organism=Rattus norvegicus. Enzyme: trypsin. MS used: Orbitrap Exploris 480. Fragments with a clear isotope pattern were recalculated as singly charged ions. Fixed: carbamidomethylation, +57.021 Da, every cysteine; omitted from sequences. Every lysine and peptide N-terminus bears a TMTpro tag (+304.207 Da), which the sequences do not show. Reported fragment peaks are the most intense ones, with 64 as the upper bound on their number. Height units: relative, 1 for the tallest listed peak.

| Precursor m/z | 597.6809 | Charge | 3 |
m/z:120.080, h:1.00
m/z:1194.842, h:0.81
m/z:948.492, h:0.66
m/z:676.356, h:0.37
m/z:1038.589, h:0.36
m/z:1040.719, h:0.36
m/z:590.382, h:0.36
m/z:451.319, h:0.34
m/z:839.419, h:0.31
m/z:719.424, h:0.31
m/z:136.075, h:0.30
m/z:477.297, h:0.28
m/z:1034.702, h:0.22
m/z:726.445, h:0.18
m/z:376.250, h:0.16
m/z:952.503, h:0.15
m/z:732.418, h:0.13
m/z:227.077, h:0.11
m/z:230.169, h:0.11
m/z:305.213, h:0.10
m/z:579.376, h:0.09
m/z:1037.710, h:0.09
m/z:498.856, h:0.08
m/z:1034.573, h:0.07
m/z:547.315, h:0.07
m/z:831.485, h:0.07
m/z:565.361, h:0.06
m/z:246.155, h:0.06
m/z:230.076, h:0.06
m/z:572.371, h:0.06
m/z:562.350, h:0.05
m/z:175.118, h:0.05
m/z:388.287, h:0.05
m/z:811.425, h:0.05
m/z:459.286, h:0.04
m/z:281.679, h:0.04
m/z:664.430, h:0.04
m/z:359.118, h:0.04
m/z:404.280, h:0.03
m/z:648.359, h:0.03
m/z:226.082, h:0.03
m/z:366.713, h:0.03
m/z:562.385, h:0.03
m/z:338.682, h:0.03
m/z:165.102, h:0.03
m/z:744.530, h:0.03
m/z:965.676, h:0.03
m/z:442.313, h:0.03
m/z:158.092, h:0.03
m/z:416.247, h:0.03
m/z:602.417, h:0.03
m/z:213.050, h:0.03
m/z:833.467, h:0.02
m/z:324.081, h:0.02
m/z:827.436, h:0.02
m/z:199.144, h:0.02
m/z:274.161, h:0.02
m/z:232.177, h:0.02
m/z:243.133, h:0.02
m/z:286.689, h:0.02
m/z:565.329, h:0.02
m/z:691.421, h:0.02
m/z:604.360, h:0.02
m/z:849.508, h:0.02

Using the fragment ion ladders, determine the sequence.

The uncharged mass of the precursor at m/z 597.6809 (3+) is 1790.021 Da.

y ladder, read from the C-terminal end, beginning with water plus a proton (19.018):
y1 451.319: +432.301 = K(+304.21)
y2 579.376: +128.057 = Q
y3 726.445: +147.069 = F
Interval from the last y ion to the full peptide (MH+): 1064.58 = a gap, not read here

Series: b; read from: N-terminus; start: a proton (1.007):
b1 376.250: +375.243 = A with the terminal +304.21
b3 547.315: +171.065 = perhaps G + N (order unknown)
b4 676.356: +129.041 = E
b5 839.419: +163.063 = Y
b6 952.503: +113.084 = L/I

From b 952.503, y 726.445 and the neutral mass: 113.09 = L/I

From these steps alone: A(171.065 Da)EYLLFQK. I and L are not distinguished.

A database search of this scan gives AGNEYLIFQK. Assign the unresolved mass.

The gap of 171.065 is GN, calculated 171.064.
Its calculated mass is 1790.022 Da, and the precursor gives 1790.021.

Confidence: 99%
Peak annotations:
immonium F	120.080
immonium Y	136.075
y2-NH3++	281.679
whole tag	305.213
b1+	376.250
y1+	451.319
b3+	547.315
y2-NH3+	562.350
y2+	579.376
a4+	648.359
b4+	676.356
y3+	726.445
a5+	811.425
b5+	839.419
b6+	952.503